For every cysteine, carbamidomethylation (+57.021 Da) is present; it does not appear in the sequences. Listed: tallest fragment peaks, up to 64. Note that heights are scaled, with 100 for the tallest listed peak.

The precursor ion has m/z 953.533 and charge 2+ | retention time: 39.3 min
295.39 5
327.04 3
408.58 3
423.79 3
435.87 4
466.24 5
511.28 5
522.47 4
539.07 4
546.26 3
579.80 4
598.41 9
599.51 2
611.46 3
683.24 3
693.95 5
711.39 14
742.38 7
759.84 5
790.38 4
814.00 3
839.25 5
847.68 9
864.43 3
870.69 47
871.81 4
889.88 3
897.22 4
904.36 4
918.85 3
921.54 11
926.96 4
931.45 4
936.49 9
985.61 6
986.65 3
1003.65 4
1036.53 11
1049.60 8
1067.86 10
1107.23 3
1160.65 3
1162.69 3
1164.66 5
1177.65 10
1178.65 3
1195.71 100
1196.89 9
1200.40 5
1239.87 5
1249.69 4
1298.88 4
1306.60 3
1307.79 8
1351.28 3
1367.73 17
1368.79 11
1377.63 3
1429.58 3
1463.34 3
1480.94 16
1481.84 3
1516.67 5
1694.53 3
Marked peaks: [(1195.71, "y11"), (870.69, "y8"), (1367.73, "y13"), (1480.94, "y14"), (711.39, "b7"), (921.54, "b9"), (1036.53, "b10"), (1368.79, "y13 isotope"), (1177.65, "y11-H2O"), (847.68, "y16++"), (598.41, "y11++"), (1196.89, "y11 isotope"), (985.61, "y9"), (511.28, "a5"), (1249.69, "b12"), (897.22, "y17++"), (522.47, "b5-NH3"), (871.81, "y8 isotope"), (1481.84, "y14 isotope"), (1306.60, "b13"), (986.65, "y9 isotope"), (327.04, "b3")]
Call: IVNVIGDPIDGRGPLNEK (0.90)
Mods: none; Theoretical neutral mass: 1905.0320 Da

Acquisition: Experimental condition: organism: Thraustochytrium sp; strain: ATCC 26185; material: cells; treatment: NaCl 0 g/L. Digestion enzyme: trypsin. Fragmented by CID. Low-resolution MS/MS; allow 0.5 m/z on fragment masses.